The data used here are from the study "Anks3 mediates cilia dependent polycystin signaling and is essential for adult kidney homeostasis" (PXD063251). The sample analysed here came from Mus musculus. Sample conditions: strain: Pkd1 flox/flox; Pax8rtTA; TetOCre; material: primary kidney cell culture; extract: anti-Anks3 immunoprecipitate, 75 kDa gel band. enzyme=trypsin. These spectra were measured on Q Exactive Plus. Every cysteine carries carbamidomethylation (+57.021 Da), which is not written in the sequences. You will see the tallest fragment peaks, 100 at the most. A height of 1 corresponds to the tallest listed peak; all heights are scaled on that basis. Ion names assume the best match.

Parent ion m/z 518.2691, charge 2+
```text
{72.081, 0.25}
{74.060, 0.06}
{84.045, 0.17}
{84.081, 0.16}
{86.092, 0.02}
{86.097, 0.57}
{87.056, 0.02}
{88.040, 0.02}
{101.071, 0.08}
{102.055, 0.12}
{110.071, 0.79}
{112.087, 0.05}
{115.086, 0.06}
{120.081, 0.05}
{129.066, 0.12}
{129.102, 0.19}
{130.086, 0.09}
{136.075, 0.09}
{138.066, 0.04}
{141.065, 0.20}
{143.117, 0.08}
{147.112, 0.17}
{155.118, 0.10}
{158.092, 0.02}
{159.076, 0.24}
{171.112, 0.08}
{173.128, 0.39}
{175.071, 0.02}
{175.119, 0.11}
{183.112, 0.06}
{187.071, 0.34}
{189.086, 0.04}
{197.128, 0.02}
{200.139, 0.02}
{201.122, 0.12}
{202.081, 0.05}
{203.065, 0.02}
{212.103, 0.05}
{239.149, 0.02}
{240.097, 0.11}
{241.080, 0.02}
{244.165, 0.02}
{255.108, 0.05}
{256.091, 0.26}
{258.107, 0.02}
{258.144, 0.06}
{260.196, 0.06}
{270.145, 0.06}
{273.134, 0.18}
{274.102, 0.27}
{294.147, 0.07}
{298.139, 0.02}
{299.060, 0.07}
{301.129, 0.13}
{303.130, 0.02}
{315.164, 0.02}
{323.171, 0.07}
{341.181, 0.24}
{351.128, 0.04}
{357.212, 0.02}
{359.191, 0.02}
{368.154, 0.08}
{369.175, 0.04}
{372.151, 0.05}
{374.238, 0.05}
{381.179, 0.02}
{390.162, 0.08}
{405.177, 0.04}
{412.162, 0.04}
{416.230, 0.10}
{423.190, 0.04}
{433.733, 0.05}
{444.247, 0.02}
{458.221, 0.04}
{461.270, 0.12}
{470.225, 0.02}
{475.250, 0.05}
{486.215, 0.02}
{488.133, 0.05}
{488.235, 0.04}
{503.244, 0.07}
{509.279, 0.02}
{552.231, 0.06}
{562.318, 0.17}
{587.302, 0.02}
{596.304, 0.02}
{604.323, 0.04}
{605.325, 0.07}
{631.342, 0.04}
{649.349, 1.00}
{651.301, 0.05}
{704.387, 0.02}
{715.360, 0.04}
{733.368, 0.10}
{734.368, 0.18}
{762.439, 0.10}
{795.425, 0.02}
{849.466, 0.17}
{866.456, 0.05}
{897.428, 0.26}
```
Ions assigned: 147.112 (y1), 260.196 (y2), 374.238 (y3), 461.270 (y4), 562.318 (y5), 649.349 (y6), 762.439 (y7), 849.466 (y8), 187.071 (b2), 274.102 (b3), 129.102 (y1-H2O), 130.086 (y1-NH3), 357.212 (y3-NH3), 444.247 (y4-NH3), 631.342 (y6-H2O), 416.230 (y8-H2O++), 256.091 (b3-H2O), 369.175 (b4-H2O), 159.076 (a2), 303.130 (TSN internal), 315.164 (SNI internal), 390.162 (STSN internal), 74.060 (immonium T), 84.081 (immonium K-NH3), 86.097 (immonium L/I), 87.056 (immonium N), 88.040 (immonium D)
Assignment: ADSISTSNIK
P(correct): 0.99
Error: -0.7 ppm | Share of listed intensity explained: 42% | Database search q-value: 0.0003 | Source protein: Nuclear cap-binding protein subunit 3 (Ncbp3, Q8BZR9) | Location: 437-446 | Precursor neutral mass: 1034.524 Da